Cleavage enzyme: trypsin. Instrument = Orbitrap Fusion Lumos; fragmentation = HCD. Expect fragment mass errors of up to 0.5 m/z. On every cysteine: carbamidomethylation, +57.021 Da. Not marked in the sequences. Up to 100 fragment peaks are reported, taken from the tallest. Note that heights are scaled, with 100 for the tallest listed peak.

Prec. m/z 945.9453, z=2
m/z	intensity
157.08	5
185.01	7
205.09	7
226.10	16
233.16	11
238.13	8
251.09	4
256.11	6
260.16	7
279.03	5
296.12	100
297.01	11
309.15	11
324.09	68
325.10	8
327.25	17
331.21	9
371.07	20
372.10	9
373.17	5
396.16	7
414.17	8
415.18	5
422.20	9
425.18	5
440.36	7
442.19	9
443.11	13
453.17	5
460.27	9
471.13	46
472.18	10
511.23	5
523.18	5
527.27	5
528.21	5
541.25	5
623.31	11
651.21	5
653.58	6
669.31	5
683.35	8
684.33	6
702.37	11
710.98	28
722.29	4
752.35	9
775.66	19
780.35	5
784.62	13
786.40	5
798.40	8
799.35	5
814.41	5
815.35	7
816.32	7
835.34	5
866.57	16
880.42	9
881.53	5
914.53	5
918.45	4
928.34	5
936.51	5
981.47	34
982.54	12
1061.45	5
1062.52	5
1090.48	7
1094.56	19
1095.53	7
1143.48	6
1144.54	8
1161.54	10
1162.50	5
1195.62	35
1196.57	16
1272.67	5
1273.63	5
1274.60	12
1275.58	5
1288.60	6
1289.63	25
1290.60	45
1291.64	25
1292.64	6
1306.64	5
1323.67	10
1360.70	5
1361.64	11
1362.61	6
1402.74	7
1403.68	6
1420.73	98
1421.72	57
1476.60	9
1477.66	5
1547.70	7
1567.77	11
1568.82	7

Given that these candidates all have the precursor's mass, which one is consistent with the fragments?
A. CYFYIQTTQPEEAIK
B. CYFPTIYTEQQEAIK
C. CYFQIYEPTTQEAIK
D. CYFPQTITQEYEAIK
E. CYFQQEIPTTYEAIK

D, sequence CYFPQTITQEYEAIK. In terms of matched b and y ions, the counts are 11 for A, 11 for B, 11 for C, 17 for D and 11 for E.

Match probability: 90%
Explained peaks:
260.16 y2+
296.12 a2+
324.09 b2+
331.21 y3+
442.19 y4-H2O+
443.11 a3+
453.17 b3-H2O+
460.27 y4+
471.13 b3+
472.18 b3+ iso1
623.31 y5+
710.98 y12++
752.35 y6+
780.35 b6-NH3+
784.62 y13++
880.42 y7+
881.53 y7+ iso1
981.47 y8+
982.54 y8+ iso1
1094.56 y9+
1095.53 y9+ iso1
1195.62 y10+
1196.57 y10+ iso1
1306.64 y11-NH3+
1323.67 y11+
1402.74 y12-H2O+
1420.73 y12+
1421.72 y12+ iso1
1567.77 y13+
1568.82 y13+ iso1